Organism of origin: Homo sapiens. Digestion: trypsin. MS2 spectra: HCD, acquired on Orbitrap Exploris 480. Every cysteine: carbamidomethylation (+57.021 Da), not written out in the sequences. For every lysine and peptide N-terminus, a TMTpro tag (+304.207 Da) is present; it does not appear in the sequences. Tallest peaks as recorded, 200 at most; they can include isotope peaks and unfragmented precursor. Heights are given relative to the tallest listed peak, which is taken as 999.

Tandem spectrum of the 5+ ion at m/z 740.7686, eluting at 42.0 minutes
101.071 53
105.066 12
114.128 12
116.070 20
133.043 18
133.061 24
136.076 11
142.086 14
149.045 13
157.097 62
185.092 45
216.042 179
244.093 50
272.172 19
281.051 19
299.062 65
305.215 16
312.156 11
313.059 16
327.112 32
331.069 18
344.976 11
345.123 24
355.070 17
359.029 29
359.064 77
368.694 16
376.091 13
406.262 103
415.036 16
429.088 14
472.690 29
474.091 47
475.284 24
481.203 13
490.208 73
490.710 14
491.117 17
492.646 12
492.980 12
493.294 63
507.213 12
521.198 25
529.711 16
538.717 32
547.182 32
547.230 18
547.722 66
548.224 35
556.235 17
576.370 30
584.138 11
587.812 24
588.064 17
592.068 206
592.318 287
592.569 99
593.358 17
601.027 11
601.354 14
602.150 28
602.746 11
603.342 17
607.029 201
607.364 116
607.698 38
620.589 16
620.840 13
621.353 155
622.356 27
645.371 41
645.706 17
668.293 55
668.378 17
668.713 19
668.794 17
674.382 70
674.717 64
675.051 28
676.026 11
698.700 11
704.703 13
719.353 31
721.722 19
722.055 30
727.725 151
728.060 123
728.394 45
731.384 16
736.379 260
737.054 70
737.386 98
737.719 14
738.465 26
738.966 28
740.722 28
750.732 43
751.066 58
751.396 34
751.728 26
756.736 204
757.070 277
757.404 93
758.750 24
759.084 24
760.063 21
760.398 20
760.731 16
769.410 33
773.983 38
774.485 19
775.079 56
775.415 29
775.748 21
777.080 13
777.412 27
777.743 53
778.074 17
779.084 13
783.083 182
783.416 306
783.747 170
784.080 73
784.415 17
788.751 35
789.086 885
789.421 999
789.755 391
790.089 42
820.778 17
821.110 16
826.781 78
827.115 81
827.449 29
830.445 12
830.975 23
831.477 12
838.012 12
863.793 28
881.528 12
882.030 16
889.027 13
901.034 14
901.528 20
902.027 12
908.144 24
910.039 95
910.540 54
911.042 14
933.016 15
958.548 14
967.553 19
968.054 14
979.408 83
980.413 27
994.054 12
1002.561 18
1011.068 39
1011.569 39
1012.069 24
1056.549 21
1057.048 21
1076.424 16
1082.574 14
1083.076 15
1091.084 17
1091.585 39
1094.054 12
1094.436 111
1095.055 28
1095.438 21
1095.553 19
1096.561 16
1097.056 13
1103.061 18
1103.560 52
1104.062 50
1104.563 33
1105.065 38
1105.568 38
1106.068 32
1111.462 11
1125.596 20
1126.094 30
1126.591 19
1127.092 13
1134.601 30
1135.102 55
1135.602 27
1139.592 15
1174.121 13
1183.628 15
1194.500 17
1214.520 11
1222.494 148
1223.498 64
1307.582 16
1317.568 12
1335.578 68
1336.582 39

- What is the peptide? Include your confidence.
  TSQDY[Phospho]DQLPSCSDGSQAPARPPKPRPR
Assignment confidence: very strong
Other candidates: none in contention

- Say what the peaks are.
  272.172 y2
576.370 y7^2
738.465 y10^2
492.646 y10^3
773.983 y11^2
838.012 y12^2
881.528 y13^2
910.039 y14^2
607.029 y14^3
967.553 y15^2
645.371 y15^3
1011.068 y16^2
674.382 y16^3
1091.084 y17^2
727.725 y17^3
1134.601 y18^2
756.736 y18^3
789.086 y19^3
826.781 y20^3
406.262 b1
493.294 b2
621.353 b3
736.379 b4
979.408 b5
1094.436 b6
1222.494 b7
1335.578 b8
901.034 y14-H2O^2
901.528 y14-NH3^2
958.548 y15-H2O^2
1002.561 y16-NH3^2
1082.574 y17-NH3^2
1125.596 y18-H2O^2
1126.094 y18-NH3^2
1174.121 y19-H2O^2
475.284 b2-H2O
603.342 b3-H2O
719.353 b4-NH3
1076.424 b6-H2O
1317.568 b8-H2O
593.358 a3
1194.500 a7
1307.582 a8
157.097 internal PS-CO
185.092 internal PS
244.093 internal QD
327.112 internal PSC-H2O
331.069 internal DY[Phospho]-CO
345.123 internal PSC
359.064 internal DY[Phospho]
474.091 internal DY[Phospho]D
547.182 internal PSCSD
602.150 internal QDY[Phospho]D
101.071 Imm-Q
133.043 Imm-C(cam)
136.076 Imm-Y
216.042 Imm-Y(ph)
305.215 cleaved tag
492.980 y10^3 iso1
607.364 y14^3 iso1
607.698 y14^3 iso2
622.356 b3 iso1
645.706 y15^3 iso1
674.717 y16^3 iso1
675.051 y16^3 iso2
728.060 y17^3 iso1
728.394 y17^3 iso2
737.386 b4 iso1
738.966 y10^2 iso1
757.070 y18^3 iso1
757.404 y18^3 iso2
774.485 y11^2 iso1
789.421 y19^3 iso1
789.755 y19^3 iso2
790.089 y19^3 iso3
827.115 y20^3 iso1
827.449 y20^3 iso2
882.030 y13^2 iso1
902.027 y14-NH3^2 iso1
910.540 y14^2 iso1
911.042 y14^2 iso2
968.054 y15^2 iso1
980.413 b5 iso1
1011.569 y16^2 iso1
1012.069 y16^2 iso2
1083.076 y17-NH3^2 iso1
1091.585 y17^2 iso1
1095.438 b6 iso1
1126.591 y18-NH3^2 iso1
1127.092 y18-NH3^2 iso2
1135.102 y18^2 iso1
1135.602 y18^2 iso2
1223.498 b7 iso1
1336.582 b8 iso1

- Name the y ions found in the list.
  y2, y7, y10, y11, y12, y13, y14, y15, y16, y17, y18, y19 and y20.

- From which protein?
  E3 ubiquitin-protein ligase CBL-B (CBLB, Q13191), residues 885 to 911.

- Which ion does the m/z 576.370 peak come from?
  mz=576.370; ion=y7^2; description=the last 7 residues (PPKPRPR), charge 2+

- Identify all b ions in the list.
  b1, b2, b3, b4, b5, b6, b7 and b8.